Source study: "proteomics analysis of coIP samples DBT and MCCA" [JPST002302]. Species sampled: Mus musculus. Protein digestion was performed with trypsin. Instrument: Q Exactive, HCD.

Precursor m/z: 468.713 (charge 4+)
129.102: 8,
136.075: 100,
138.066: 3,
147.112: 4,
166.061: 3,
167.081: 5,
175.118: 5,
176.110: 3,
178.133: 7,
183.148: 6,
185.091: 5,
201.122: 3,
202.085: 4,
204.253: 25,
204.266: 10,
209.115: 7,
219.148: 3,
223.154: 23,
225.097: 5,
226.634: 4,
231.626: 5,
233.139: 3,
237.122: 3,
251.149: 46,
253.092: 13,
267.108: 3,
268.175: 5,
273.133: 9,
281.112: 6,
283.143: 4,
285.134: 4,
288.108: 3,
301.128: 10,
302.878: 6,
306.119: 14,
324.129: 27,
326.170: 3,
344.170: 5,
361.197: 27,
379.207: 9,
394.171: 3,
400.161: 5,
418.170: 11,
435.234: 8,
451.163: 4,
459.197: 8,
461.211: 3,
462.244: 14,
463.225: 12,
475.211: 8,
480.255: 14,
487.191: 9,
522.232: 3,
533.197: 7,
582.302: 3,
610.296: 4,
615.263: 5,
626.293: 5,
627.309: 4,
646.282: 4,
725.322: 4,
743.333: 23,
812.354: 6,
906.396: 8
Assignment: HLQTYGEHYPLDHFD
Certainty: confident
Close rivals: none
Chemical formula: C86H114N22O26 | Share of listed intensity explained: 73% | Protein: 2-oxoisovalerate dehydrogenase subunit alpha (Bckdha, Q3U3J1) | Position in protein: 431-445 | Taxon: Mus musculus | Specificity: one end was not made by the enzyme | Stretches of unproven order: H1-L2, G6-E7, F14-D15
Peak labels: {"imm. Y": 136.075, "a2+": 223.154, "DH-CO internal": 225.097, "b4-H2O++": 231.626, "b2-H2O+": 233.139, "b2+": 251.149, "DH internal": 253.092, "EH internal": 267.108, "HY-CO internal": 273.133, "y2+": 281.112, "HF internal": 285.134, "HY internal": 301.128, "GEH-H2O internal": 306.119, "GEH internal": 324.129, "PLD internal": 326.170, "b3-H2O+": 361.197, "b3+": 379.207, "y3-H2O+": 400.161, "y3+": 418.170, "b4-H2O+": 462.244, "b4-NH3+": 463.225, "b8-NH3++": 475.211, "b4+": 480.255, "YGEH internal": 487.191, "y8++": 522.232, "y4+": 533.197, "PLDHF internal": 610.296, "y10++": 615.263, "b5-NH3+": 626.293, "y5+": 646.282, "y6-H2O+": 725.322, "y6+": 743.333, "b7-NH3+": 812.354, "y7+": 906.396}